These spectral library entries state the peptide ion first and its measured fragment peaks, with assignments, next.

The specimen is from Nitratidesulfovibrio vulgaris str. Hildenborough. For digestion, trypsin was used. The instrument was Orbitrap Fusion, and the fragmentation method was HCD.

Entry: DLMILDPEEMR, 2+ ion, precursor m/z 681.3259
104.053 130 Imm-M
104.675 52
120.081 75
129.971 49
146.183 59
155.456 65
155.466 53
165.650 56
173.481 766
201.124 309 a2
217.138 76
218.372 63
229.120 457 b2
233.166 175
235.480 49
235.499 56
261.161 324
276.373 51
306.161 63 y2
315.140 61
330.182 465
348.192 254
360.160 255 b3
440.996 51
459.231 247
473.247 57 b4
661.301 496 y5
662.304 592
721.334 83
776.330 159 y6
853.456 615
889.414 157 y7
890.421 271
891.412 179
917.455 999
1002.501 51 y8
1003.499 154
1039.557 75
1103.551 177
1135.535 51
Estimated probability: 99%